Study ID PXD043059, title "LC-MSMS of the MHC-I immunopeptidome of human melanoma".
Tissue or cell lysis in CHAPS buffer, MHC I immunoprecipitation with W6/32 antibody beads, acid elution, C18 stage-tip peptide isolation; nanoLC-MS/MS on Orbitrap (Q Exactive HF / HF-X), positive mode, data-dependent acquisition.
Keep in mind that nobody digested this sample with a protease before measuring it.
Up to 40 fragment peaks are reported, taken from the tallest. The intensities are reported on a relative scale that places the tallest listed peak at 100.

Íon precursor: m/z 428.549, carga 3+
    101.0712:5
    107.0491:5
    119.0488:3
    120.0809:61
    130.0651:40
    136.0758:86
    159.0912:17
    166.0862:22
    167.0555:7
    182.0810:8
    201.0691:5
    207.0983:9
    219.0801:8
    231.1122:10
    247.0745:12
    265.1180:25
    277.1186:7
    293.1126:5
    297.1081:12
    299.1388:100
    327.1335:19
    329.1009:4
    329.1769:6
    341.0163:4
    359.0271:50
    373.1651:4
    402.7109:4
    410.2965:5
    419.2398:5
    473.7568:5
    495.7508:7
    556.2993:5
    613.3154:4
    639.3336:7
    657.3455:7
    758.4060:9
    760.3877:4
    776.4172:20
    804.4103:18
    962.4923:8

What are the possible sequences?
* VYRHTFWQF: secure, 99%

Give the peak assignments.
101.0712  imm Q
120.0809  imm F
136.0758  imm Y
159.0912  imm W
166.0862  y1
277.1186  y2-17
329.1769  b5^2
402.7109  b6^2
419.2398  b3
495.7508  b7^2
556.2993  b4
639.3336  b5-18
657.3455  b5
776.4172  a6
804.4103  b6

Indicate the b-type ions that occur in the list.
b3, b4, b5, b6 and b7.

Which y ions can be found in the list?
y1.